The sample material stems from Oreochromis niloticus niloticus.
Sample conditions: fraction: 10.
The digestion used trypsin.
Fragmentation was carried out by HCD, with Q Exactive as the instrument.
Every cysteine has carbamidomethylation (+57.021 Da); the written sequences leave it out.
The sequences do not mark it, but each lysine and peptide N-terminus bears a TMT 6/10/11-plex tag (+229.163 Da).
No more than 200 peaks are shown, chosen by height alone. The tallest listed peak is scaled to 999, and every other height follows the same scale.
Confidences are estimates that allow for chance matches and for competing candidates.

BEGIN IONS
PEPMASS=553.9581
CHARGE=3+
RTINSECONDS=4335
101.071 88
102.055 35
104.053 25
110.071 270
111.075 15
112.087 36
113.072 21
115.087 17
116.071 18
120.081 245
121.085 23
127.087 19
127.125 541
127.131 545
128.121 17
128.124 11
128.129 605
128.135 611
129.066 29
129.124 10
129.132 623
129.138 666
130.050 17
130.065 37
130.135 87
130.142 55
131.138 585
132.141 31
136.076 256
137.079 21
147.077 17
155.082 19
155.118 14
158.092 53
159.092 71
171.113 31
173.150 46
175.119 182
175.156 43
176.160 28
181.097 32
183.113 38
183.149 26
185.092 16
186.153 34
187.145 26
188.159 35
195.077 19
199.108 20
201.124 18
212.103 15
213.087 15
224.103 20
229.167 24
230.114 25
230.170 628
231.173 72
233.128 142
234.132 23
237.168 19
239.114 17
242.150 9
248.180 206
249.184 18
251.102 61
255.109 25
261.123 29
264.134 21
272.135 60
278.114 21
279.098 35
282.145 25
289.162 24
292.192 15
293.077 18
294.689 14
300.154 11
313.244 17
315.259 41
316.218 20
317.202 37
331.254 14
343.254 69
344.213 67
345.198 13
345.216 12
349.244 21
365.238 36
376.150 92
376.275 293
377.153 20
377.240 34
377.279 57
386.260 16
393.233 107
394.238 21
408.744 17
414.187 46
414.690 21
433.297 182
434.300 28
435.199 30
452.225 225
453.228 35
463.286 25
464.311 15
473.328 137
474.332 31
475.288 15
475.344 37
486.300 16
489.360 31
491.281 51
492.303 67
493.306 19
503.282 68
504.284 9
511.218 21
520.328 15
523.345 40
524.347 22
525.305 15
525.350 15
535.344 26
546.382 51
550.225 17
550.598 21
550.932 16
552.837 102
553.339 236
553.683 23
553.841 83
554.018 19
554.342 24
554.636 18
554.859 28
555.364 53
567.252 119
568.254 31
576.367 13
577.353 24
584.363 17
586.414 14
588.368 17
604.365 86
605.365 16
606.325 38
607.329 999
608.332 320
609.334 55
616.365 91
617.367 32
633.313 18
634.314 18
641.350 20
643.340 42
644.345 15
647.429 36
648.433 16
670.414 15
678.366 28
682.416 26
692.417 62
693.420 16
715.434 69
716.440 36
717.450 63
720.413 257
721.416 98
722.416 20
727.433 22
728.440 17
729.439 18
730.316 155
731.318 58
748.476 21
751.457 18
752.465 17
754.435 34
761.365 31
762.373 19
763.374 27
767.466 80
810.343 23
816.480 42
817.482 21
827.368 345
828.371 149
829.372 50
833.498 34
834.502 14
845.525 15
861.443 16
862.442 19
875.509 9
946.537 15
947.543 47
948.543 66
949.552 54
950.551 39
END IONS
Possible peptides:
#1 YVDILPYDYNR, probability 99%
Mods: only the fixed ones; Monoisotopic mass: 1658.8507 Da; Explained intensity: 62%; Source protein: Receptor-type tyrosine-protein phosphatase C (ptprc, I3JV28); Location: 744-754; Protein's organism: Oreochromis niloticus; Observed mass: 1658.852 Da; Stretches of unproven order: none
Peak assignments: R-NH3 immonium at 112.087; reporter at 127.125; reporter at 127.131; reporter at 128.124; reporter at 128.129; reporter at 128.135; reporter at 129.124; reporter at 129.132; reporter at 129.138; reporter at 130.135; reporter at 130.142; reporter at 131.138; reporter iso1 at 132.141; Y immonium at 136.076; Y immonium iso1 at 137.079; y1-NH3 at 158.092; y1 at 175.119; intact tag at 230.170; intact tag iso1 at 231.173; y2-NH3 at 272.135; y2 at 289.162; a1 at 365.238; internal PYD at 376.150; internal PYD iso1 at 377.153; b1 at 393.233; b1 iso1 at 394.238; y6(2+) at 414.187; y6(2+) iso1 at 414.690; y3-NH3 at 435.199; y3 at 452.225; y3 iso1 at 453.228; a2 at 464.311; b2 at 492.303; b2 iso1 at 493.306; y4-NH3 at 550.225; y4 at 567.252; y4 iso1 at 568.254; b3 at 607.329; b3 iso1 at 608.332; b3 iso2 at 609.334; y10(2+) at 634.314; a4 at 692.417; a4 iso1 at 693.420; b4 at 720.413; b4 iso1 at 721.416; b4 iso2 at 722.416; y5 at 730.316; y5 iso1 at 731.318; y6-NH3 at 810.343; y6 at 827.368; y6 iso1 at 828.371; y6 iso2 at 829.372; b5 at 833.498; b5 iso1 at 834.502